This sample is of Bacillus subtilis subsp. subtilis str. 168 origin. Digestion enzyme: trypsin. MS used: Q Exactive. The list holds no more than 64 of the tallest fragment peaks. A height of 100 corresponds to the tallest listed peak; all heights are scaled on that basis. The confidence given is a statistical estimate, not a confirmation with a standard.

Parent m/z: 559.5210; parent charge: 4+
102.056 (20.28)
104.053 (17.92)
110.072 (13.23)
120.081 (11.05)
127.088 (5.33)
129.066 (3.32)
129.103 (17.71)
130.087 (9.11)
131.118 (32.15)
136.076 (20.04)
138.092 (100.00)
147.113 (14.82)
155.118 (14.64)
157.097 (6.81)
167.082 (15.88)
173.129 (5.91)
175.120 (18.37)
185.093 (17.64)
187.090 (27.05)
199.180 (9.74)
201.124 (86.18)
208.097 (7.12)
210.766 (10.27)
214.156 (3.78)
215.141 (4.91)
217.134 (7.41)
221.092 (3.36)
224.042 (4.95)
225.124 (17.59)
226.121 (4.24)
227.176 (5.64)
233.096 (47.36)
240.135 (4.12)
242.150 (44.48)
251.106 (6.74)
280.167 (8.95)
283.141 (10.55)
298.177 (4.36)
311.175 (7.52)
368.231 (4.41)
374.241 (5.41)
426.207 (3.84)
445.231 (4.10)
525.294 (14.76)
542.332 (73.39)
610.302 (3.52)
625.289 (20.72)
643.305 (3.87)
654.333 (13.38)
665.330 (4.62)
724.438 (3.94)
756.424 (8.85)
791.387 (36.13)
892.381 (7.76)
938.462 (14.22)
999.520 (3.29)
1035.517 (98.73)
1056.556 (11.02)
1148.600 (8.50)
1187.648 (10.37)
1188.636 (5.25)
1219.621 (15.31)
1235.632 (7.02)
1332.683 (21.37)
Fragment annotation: 102.056 immonium E, 104.053 immonium M, 110.072 immonium H, 120.081 immonium F, 175.120 y_1, 240.135 b_2-NH3, 280.167 internal-PSL-H2O, 298.177 internal-PSL, 311.175 b_3-NH3, 525.294 y_4, 625.289 b_6-H2O, 643.305 b_6, 654.333 y_5, 791.387 y_6, 938.462 y_7, 1035.517 y_8, 1148.600 y_9, 1235.632 y_10, 1332.683 y_11
Proposed peptides:
1) QKADEAMEPSLPFHENVHR, high, 99%
Modifications: none
Molecular formula: C96H147N29O31S
Error: +0.5 ppm
Share of listed intensity explained: 32%
Bond coverage: 10 of 18
Protein's organism: Bacillus subtilis
Stretches of unproven order: Q1-A6, M7-E8, N16-H18